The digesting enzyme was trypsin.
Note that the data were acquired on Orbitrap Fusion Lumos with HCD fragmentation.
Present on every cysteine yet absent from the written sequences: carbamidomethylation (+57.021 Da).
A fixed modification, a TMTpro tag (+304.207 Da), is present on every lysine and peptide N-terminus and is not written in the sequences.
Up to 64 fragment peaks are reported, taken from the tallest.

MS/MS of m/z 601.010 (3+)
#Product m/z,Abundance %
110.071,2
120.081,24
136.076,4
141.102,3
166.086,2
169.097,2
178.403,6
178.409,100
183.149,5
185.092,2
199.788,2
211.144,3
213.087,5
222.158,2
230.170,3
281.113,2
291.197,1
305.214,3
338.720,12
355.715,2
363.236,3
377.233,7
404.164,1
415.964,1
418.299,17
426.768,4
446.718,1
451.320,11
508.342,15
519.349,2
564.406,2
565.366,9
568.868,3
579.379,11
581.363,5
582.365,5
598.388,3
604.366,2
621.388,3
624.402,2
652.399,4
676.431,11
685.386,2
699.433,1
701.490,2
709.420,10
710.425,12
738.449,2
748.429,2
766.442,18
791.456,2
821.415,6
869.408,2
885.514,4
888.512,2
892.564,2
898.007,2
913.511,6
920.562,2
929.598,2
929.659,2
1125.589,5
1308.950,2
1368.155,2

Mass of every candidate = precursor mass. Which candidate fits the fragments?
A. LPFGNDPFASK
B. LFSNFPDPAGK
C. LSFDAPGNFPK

Candidate B. b and y ion matches: 2 for A, 13 for B and 3 for C.

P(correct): 99%
Fragment ions:
120.081 Imm-F
305.214 intact tag
338.720 y4^2
418.299 b1
451.320 y1
508.342 y2
565.366 b2
579.379 y3
624.402 a3
652.399 b3
676.431 y4
738.449 a4
748.429 b4-18
766.442 b4
791.456 y5
885.514 a5
888.512 y6
913.511 b5
1125.589 b7